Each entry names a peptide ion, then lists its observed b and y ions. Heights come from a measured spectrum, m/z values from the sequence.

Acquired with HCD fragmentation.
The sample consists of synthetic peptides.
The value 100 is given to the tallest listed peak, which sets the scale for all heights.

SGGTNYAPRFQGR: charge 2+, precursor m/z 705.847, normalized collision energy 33
145.061	24 "b2"
175.119	100 "y1"
202.082	47 "b3"
232.140	27 "y2"
303.130	21 "b4"
360.199	14 "y3"
380.714	31 "y6^2+"
416.233	28 "y7^2+"
417.173	23 "b5"
497.764	34 "y8^2+"
507.267	27 "y4"
526.251	8 "b10^2+"
554.786	19 "y9^2+"
580.236	31 "b6"
590.281	26 "b11^2+"
605.310	12 "y10^2+"
633.821	25 "y11^2+"
662.331	31 "y12^2+"
760.421	23 "y6"
904.427	20 "b9"
1179.554	15 "b11"
1236.576	19 "b12"

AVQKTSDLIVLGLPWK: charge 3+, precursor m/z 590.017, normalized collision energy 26
147.113	3 "y1"
171.113	4 "b2"
299.171	2 "b3"
357.221	3 "y6^2+"
365.690	3 "b7^2+"
406.755	4 "y7^2+"
422.232	12 "b8^2+"
430.245	40 "y3"
478.774	21 "b9^2+"
528.308	14 "b10^2+"
528.314	14 "b5"
543.329	7 "y4"
584.850	3 "b11^2+"
600.350	100 "y5"
713.434	68 "y6"
730.373	14 "b7"
812.503	47 "y7"
843.457	70 "b8"
925.587	4 "y8"
956.541	58 "b9"
1055.609	23 "b10"

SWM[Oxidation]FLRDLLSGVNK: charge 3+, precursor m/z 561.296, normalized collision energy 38
147.113	56 "y1"
261.156	100 "y2"
274.119	61 "b2"
360.224	11 "y3"
417.246	24 "y4"
421.154	8 "b3"
476.721	6 "b7^2+"
501.291	7 "y9^2+"
504.278	50 "y5"
557.833	9 "y10^2+"
617.362	21 "y6"
631.367	28 "y11^2+"
704.884	21 "y12^2+"
711.366	23 "b12^2+"
730.446	7 "y7"
845.473	8 "y8"
952.435	16 "b7"
1001.574	7 "y9"

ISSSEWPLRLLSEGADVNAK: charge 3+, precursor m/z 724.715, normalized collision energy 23
147.113	2 "y1"
201.123	32 "b2"
218.150	1 "y2"
332.193	2 "y3"
375.187	2 "b4"
431.261	6 "y4"
445.714	4 "y9^2+"
504.230	14 "b5"
528.777	12 "b9^2+"
546.288	5 "y5"
585.319	21 "b10^2+"
617.325	6 "y6"
636.849	6 "y12^2+"
641.861	17 "b11^2+"
674.347	24 "y7"
685.377	6 "b12^2+"
690.309	14 "b6"
693.391	5 "y13^2+"
741.917	100 "y14^2+"
749.899	5 "b13^2+"
778.409	4 "b14^2+"
803.389	12 "y8"
834.957	74 "y15^2+"
871.441	3 "b16^2+"
890.421	46 "y9"
899.478	20 "y16^2+"
942.994	25 "y17^2+"
977.997	5 "b18^2+"
986.510	94 "y18^2+"
1003.505	6 "y10"
1030.026	53 "y19^2+"
1056.547	1 "b9"
1116.589	3 "y11"
1169.631	6 "b10"
1282.715	2 "b11"

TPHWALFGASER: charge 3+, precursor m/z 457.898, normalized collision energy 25
175.119	6 "y1"
196.100	2 "y3^2+"
199.108	2 "b2"
231.619	4 "y4^2+"
260.130	2 "y5^2+"
297.145	1 "b5^2+"
304.162	3 "y2"
333.664	12 "y6^2+"
336.167	2 "b3"
353.687	5 "b6^2+"
391.194	28 "y3"
455.732	1 "b8^2+"
462.231	18 "y4"
519.252	100 "y5"
522.246	3 "b4"
593.283	19 "b5"
666.321	31 "y6"
706.367	25 "b6"
779.405	2 "y7"
853.436	2 "b7"
910.457	3 "b8"